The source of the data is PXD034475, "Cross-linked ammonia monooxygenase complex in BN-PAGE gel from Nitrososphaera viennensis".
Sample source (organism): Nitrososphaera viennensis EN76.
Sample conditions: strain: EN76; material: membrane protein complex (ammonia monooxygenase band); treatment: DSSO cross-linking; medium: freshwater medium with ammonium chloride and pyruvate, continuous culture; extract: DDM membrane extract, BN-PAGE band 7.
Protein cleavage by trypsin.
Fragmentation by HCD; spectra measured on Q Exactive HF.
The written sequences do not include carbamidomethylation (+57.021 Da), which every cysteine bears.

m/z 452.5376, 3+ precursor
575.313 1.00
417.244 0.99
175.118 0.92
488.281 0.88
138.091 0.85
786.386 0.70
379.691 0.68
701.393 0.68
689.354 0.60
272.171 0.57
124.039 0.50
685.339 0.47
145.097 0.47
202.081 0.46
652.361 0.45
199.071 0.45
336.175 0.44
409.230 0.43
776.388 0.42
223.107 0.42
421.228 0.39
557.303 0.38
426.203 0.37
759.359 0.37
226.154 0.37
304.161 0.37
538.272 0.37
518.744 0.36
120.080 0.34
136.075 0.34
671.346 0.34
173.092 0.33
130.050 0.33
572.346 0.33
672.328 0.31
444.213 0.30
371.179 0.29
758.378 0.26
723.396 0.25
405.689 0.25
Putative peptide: ATM[+15.9949]SYTFEHPR
Conf.: 99%
Also possible: none
Modified residues: oxidation on M3 | Chemical formula: C59H86N16O19S | Calculated monoisotopic mass: 1354.5976 Da | Precursor error: -4.9 ppm | Bond coverage: 8 of 10 | Protein match: Uncharacterized protein (NVIE_023940, A0A060HNA3) | Position in protein: 498-508 | Observed mass: 1354.591 Da | Stretches of unproven order: A1-T2, S4-Y5
Marked peaks: 175.12 (y1) | 786.39 (y6) | 272.17 (y2) | 685.34 (y5) | 145.10 (a2) | 409.23 (y3) | 538.27 (y4) | 518.74 (y8 2+) | 120.08 (imm(F)) | 136.08 (imm(Y)) | 173.09 (b2)